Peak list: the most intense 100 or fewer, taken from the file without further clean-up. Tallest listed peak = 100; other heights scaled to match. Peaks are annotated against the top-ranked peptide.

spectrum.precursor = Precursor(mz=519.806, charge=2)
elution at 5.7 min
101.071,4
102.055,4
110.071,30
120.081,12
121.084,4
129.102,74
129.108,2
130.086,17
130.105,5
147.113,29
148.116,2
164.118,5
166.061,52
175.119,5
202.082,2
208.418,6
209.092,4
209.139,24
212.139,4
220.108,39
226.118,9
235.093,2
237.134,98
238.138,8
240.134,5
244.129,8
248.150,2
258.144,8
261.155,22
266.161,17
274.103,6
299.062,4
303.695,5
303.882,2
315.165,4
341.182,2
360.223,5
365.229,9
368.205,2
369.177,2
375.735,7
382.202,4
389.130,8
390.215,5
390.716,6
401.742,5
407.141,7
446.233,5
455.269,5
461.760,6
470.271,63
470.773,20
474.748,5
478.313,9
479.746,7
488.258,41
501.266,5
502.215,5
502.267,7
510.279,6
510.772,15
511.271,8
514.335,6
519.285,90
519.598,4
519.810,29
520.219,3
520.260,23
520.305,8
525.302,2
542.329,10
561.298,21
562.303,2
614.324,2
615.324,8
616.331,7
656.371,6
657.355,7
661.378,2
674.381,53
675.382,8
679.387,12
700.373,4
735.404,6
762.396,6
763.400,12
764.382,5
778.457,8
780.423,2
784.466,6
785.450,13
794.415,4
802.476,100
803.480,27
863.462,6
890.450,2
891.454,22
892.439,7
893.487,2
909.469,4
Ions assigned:
y1 +K: 147.113
y2 +N: 261.155
y3 +V: 360.223
y5 +SN: 561.298
y6 +I: 674.381
y7 +K: 802.476
y7 2+: 401.742
y8 2+ +H: 470.271
b2 +VH: 237.134
b3 +K: 365.229
b4 +I: 478.313
b6 +SN: 679.387
b7 +V: 778.457
y1-H2O: 129.102
y1-NH3: 130.086
y2-NH3: 244.129
y6-H2O: 656.371
y6-NH3: 657.355
y7-H2O: 784.466
y7-NH3: 785.450
y8-NH3 2+: 461.760
b6-H2O: 661.378
a2: 209.139
int SN: 202.082
int HK: 266.161
int ISN: 315.165
immonium H: 110.071
y1-H2O M+1: 130.105
y1 M+1: 148.116
b2 M+1: 238.138
y8 2+ M+1: 470.773
y5 M+1: 562.303
y6 M+1: 675.382
y7 M+1: 803.480
Likeliest peptide: VHKISNVNK
Match confidence: firm
Formula: C45H79N15O13
Calculated mass: 1037.5982 Da
Intensity explained: 54%
From protein: Alpha-actinin-1 (ACTN1, P12814)
Neutral mass: 1037.597 Da
Stretches of unproven order: S5-N6

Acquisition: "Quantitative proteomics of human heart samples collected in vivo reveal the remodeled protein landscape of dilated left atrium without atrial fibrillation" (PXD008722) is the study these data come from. organism=Homo sapiens. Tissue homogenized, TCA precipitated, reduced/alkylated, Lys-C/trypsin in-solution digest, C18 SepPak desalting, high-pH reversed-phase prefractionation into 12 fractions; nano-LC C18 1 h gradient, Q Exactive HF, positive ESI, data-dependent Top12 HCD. The sample: material: right atrium biopsy; clinical group: mitral valve regurgitation; fraction: 12. The proteins underwent trypsin digestion. Fragmentation used: HCD.